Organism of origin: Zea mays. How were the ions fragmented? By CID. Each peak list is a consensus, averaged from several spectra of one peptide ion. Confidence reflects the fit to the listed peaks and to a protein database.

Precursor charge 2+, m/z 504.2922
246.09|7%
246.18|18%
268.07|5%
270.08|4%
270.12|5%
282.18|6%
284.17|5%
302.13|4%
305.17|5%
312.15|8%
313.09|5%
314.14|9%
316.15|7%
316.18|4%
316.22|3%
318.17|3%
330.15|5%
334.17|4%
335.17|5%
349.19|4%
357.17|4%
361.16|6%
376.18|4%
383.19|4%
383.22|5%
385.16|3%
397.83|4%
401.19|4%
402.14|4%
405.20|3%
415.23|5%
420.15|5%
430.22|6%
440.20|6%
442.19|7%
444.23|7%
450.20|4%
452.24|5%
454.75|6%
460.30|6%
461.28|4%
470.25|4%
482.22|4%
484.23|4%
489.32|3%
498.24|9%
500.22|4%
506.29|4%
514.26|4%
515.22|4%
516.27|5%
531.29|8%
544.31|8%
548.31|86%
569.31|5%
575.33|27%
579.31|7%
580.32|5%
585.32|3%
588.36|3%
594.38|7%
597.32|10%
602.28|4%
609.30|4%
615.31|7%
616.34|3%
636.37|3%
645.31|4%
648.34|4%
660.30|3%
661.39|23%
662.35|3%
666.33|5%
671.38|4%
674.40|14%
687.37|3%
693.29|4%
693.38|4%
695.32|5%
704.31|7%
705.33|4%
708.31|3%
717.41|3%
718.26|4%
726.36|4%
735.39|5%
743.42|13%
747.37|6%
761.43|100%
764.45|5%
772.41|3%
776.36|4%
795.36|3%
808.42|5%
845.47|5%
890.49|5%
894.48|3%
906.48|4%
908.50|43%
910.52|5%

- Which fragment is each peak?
  246.18 = y2, 460.30 = y4, 575.33 = y5, 674.40 = y6, 761.43 = y7, 908.50 = y8, 454.75 = y8^2+, 334.17 = b3, 743.42 = y7-H2O, 890.49 = y8-H2O, 415.23 = b4-H2O, 302.13 = int(SVD), 316.15 = int(VDT)

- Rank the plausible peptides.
  VFSVDTLVK
Confidence: 0.99

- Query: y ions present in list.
  y2, y4, y5, y6, y7 and y8.

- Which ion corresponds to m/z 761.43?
  The peak at m/z 761.43 comes from y7, that is, the last 7 residues (SVDTLVK), charge 1+.

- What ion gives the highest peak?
  m/z 761.43 is identified as y7, representing the last 7 residues (SVDTLVK), charge 1+.

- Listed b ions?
  b3.